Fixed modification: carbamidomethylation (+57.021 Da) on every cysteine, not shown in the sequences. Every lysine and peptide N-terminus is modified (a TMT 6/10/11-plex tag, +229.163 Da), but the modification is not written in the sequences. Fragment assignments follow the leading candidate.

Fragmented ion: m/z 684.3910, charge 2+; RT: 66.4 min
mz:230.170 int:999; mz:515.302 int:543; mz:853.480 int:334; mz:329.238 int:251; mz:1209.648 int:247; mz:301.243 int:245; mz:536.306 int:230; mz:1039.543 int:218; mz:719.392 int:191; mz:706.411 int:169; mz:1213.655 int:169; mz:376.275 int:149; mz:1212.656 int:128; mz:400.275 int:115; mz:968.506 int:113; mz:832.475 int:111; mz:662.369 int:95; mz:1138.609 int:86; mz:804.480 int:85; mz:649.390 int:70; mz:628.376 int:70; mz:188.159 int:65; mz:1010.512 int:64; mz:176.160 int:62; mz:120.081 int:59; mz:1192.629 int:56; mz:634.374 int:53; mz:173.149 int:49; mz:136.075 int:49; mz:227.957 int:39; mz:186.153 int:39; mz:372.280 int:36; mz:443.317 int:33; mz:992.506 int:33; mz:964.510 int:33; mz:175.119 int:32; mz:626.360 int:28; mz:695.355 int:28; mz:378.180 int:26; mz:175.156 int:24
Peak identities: y1 +K = 376.275 | y2 +C = 536.306 | y3 +L = 649.390 | y4 +G = 706.411 | y5 +F = 853.480 | y6 +D = 968.506 | y7 +A = 1039.543 | b1 +V = 329.238 | b2 +A = 400.275 | b3 +D = 515.302 | b4 +F = 662.369 | b5 +G = 719.392 | b6 +L = 832.475 | b7 +C = 992.506 | a1 = 301.243 | a2 = 372.280 | a4 = 634.374 | a6 = 804.480 | a7 = 964.510 | F immonium = 120.081 | intact tag = 230.170
Best candidate: VADFGLCK
Match confidence: 0.99
Mods: only the fixed ones; Monoisotopic mass: 1366.7685 Da; Intensity explained: 76%; Bonds covered: 7 of 7; Measured neutral mass: 1366.767 Da

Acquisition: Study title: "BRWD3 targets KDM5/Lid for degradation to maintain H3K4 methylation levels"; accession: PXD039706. Sample organism: Drosophila melanogaster. The study asks how the Cul4-DDB1 substrate receptor BRWD3 controls H3K4 methylation in Drosophila. Anti-HA immunoprecipitates from embryos expressing BRWD3-HA and from Oregon-R control embryos (three biological replicates each) were TMT-labelled, pooled and analysed together to find BRWD3 interactors. Sample details: material: embryos; time: 18-24 h after egg laying; extract: anti-HA immunoprecipitation; mixed conditions: BRWD3-HA IP and Oregon-R control IP, 3 replicates each. The digest was prepared with trypsin. Instrument: Orbitrap Fusion; fragmentation: HCD.